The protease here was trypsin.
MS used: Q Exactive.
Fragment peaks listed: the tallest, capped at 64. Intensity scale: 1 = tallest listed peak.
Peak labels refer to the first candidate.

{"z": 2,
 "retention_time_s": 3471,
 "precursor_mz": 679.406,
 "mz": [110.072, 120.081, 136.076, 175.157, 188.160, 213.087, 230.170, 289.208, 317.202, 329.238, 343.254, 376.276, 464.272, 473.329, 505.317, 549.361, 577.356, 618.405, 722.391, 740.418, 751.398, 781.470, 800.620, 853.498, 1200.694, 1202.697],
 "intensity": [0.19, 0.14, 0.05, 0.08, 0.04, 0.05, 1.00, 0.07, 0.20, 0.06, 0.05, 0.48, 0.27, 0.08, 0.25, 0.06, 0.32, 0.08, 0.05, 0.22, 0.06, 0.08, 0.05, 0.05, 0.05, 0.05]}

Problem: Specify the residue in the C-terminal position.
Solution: Lysine, written K.

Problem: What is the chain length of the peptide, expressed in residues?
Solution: Length: 7 residues.

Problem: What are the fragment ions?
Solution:
y1	376.276
y2	505.317
y3	618.405
y4	781.470
b1	317.202
b2	464.272
b3	577.356
b4	740.418
b5	853.498
a1	289.208
a3	549.361
immonium F	120.081
immonium Y	136.076
intact tag	230.170

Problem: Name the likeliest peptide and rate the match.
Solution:
1) (+229.16)-SFLYIEK(+229.16)	99%